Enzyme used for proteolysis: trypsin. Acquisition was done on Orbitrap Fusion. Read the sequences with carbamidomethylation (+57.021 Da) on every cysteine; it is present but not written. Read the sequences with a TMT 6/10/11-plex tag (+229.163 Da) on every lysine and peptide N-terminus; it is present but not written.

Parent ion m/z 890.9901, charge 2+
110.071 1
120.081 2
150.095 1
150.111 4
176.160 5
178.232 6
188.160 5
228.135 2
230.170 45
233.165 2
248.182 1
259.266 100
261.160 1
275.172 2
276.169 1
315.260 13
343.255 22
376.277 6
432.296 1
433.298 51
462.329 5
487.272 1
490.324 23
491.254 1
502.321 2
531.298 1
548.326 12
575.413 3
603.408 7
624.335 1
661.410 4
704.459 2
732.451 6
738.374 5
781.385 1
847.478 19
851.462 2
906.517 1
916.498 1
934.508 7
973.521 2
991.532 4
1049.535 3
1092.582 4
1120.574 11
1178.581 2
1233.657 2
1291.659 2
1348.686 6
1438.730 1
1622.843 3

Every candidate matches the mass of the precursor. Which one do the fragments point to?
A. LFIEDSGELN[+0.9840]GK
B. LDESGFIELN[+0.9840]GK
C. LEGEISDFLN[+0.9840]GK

Option A: LFIEDSGELN[+0.9840]GK.

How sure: very high, 99%
Fragment ions:
- Imm-F, 120.081
- tag ion, 230.170
- internal FI-CO, 233.165
- internal FI, 261.160
- a_1, 315.260
- b_1, 343.255
- y_1, 376.277
- y_2, 433.298
- a_2, 462.329
- b_2, 490.324
- y_3-NH3, 531.298
- y_3, 548.326
- a_3, 575.413
- b_3, 603.408
- y_4, 661.410
- a_4, 704.459
- b_4, 732.451
- b_5, 847.478
- a_6, 906.517
- b_6-H2O, 916.498
- b_6, 934.508
- b_7-H2O, 973.521
- b_7, 991.532
- y_8, 1049.535
- a_8, 1092.582
- b_8, 1120.574
- y_9, 1178.581
- b_9, 1233.657
- y_10, 1291.659
- b_10, 1348.686
- y_11, 1438.730